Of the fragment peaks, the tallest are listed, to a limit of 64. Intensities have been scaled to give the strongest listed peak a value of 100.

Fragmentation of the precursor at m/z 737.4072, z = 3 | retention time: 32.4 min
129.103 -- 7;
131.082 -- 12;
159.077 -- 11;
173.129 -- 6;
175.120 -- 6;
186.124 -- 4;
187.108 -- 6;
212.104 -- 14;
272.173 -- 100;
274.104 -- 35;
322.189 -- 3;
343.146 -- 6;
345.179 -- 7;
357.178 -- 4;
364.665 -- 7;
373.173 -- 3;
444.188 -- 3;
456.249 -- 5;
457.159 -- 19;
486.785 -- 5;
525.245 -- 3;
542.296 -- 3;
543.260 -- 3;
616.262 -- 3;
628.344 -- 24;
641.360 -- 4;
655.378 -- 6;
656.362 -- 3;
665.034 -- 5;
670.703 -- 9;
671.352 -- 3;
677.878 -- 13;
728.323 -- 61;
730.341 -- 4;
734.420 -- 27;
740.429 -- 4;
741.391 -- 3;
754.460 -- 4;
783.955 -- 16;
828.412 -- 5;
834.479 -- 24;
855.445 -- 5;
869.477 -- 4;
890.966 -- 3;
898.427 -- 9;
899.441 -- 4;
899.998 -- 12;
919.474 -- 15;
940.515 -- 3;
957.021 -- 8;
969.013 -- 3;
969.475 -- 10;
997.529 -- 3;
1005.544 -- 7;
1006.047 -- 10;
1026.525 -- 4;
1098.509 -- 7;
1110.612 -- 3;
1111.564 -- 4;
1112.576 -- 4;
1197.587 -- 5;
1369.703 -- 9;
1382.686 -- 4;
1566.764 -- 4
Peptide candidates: {"SLPNMTVLVPADAVETRAAVR": 0.99}
Mods: none
Theoretical neutral mass: 2209.1889 Da
Matched intensity: 29%
Bond coverage: 11 of 20
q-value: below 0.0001
From protein: Transketolase (SAMN02745219_00566, A0A1M6C240)
Protein positions: 129-149
Residues whose order the peaks leave open: S1-L2, P10-D12, A13-A19
Labelled peaks: 173.13 (a2), 175.12 (y1), 343.15 (internal PNM), 357.18 (internal ADAV), 486.79 (y9²⁺), 543.26 (b5), 628.34 (y12²⁺), 670.70 (y19³⁺), 677.88 (y13²⁺), 734.42 (y14²⁺), 783.96 (y15²⁺), 834.48 (y16²⁺), 900.00 (y17²⁺), 957.02 (y18²⁺), 969.01 (b19²⁺), 1005.54 (y19²⁺), 1006.05 (y19²⁺ M+1)
Likely co-fragmented peptide: SADVGADLVGKVEAGIPEDDPR, 3+, precursor 737.37. Ions: 159.08 (b2), 272.17 (y2), 274.10 (b3), 373.17 (b4), 616.26 (b7), 728.32 (y6), 828.41 (b9), 898.43 (y8), 1098.51 (y10), 1197.59 (y11), 1369.70 (b15)

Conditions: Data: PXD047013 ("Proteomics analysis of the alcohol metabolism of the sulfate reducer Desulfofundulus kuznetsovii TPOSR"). The biological material was derived from Desulfofundulus sp. TPOSR. The sample: strain: TPOSR (DSM 110707); genome: GCF_011393055.1; material: cells; treatment: lactate (20 mM) as electron donor; time: mid-exponential phase. Proteins were cut into peptides with trypsin. How were the spectra acquired? On Orbitrap Exploris 480, using HCD.